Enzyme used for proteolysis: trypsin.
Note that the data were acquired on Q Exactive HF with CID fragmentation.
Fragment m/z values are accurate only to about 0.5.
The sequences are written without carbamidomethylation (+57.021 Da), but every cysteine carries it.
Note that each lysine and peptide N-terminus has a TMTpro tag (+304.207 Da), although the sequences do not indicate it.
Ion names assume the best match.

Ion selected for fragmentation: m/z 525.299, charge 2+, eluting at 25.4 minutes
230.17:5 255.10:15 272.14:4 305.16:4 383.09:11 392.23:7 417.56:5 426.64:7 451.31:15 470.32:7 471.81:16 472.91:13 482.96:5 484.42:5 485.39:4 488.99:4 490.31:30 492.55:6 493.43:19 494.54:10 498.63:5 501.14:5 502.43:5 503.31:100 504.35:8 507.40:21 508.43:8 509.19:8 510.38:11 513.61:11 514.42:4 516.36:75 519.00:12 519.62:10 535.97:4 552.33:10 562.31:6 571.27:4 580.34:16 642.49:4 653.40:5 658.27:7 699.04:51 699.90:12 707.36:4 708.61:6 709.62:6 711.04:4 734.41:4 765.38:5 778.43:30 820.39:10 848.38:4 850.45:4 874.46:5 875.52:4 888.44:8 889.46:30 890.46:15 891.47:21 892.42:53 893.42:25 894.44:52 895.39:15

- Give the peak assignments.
  272.14 is y2, 470.32 is y4, 571.27 is y5, 658.27 is y6, 392.23 is b1, 580.34 is b3, 778.43 is b5, 255.10 is y2-17, 562.31 is b3-18, 451.31 is a2, 552.33 is a3, 516.36 is precursor-18^2

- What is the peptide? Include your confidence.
  SSTPTPR
ID confidence: 0.95

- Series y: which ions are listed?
  y2, y4, y5 and y6.

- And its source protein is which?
  Transducin-like enhancer protein 1 (TLE1, Q04724), residues 317 to 323.